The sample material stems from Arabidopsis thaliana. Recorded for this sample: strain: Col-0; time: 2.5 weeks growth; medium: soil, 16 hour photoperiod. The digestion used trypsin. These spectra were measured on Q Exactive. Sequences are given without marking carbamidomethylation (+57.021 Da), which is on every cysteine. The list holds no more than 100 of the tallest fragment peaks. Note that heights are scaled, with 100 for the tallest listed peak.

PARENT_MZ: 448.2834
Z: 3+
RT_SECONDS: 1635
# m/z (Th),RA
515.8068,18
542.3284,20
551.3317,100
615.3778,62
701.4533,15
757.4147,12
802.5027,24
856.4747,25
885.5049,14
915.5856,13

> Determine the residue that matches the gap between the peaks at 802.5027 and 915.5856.
The distance between the peaks is 113.0829, which fits the residue mass of leucine or isoleucine (L/I), 113.0841.

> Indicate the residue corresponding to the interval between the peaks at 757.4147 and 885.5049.
Subtraction gives 128.0902, which matches the residue mass of lysine (K) (128.0950).

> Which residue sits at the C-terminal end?
Lysine, symbol K.

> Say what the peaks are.
ion	m/z
y6	701.4533
y7	802.5027
y8	915.5856
y9(2+)	515.8068
y10(2+)	551.3317
y11(2+)	615.3778
b7	757.4147
b8	885.5049
y10-H2O(2+)	542.3284

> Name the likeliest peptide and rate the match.
* LKADLTDKLVVK, probability 0.99

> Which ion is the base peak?
mz=551.3317; ion=y10(2+); description=the last 10 residues (ADLTDKLVVK), charge 2+

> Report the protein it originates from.
Mitochondrial import receptor subunit TOM40-1 (TOM40-1, Q9LHE5), residues 121 to 132 (other genes whose proteins hold it: 2).

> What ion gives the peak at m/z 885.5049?
m/z 885.5049 corresponds to b8, i.e. the first 8 residues (LKADLTDK), charge 1+.

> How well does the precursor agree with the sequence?
Computed m/z 448.2817, giving +3.9 ppm error.